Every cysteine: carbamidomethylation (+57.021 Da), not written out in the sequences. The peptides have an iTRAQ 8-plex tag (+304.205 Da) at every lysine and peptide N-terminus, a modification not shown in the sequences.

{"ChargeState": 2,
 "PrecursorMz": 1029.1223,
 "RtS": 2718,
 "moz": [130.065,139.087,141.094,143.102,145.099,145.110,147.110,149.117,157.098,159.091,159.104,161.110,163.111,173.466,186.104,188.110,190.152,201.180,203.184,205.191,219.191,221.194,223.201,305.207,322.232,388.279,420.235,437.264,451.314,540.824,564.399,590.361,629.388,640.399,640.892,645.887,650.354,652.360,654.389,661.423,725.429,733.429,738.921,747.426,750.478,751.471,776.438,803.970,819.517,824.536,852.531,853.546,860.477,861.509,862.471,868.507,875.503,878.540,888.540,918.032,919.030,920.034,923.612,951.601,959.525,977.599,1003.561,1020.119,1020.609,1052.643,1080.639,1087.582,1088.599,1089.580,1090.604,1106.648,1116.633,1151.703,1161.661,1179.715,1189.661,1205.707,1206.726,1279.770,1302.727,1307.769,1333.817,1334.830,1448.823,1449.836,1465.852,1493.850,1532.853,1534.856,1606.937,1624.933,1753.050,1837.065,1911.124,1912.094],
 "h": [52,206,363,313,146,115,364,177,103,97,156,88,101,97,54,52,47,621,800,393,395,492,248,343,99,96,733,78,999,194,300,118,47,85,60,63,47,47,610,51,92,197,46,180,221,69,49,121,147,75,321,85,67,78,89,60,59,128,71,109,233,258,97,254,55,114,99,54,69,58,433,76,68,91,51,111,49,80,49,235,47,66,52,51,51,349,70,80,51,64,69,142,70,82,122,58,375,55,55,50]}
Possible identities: {"DKVEVQWLK": "99%"}
Modifications: only the fixed ones
Calculated monoisotopic mass: 2056.2449 Da
Precursor error: -7.2 ppm
Matched intensity: 41%
Bond coverage: 8 of 8
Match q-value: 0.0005
Precursor neutral mass: 2056.230 Da
Matched peaks: 451.314 -> y1, 564.399 -> y2, 750.478 -> y3, 878.540 -> y4, 977.599 -> y5, 1106.648 -> y6, 1205.707 -> y7, 819.517 -> y8^2, 420.235 -> b1, 852.531 -> b2, 951.601 -> b3, 1080.639 -> b4, 540.824 -> b4^2, 1179.715 -> b5, 590.361 -> b5^2, 1307.769 -> b6, 654.389 -> b6^2, 1493.850 -> b7, 747.426 -> b7^2, 1606.937 -> b8, 803.970 -> b8^2, 861.509 -> y4-NH3, 645.887 -> b6-NH3^2, 738.921 -> b7-NH3^2, 824.536 -> a2, 923.612 -> a3, 1052.643 -> a4, 1279.770 -> a6, 1465.852 -> a7, 1020.119 -> precursor-H2O^2, 1020.609 -> precursor-NH3^2, 159.091 -> imm. W

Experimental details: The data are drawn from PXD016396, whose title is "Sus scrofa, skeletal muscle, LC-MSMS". Sample from Sus scrofa domesticus. Recorded for this sample: run type: fraction series; strain: Duroc x Landrace x Large White crossbred; material: longissimus dorsi skeletal muscle; multiplexed diets: control (1.31% lysine), lysine deficiency (0.83% lysine), lysine rescue, pooled reference; fraction: 14. The protease used was trypsin. These are HCD spectra acquired on Orbitrap Fusion.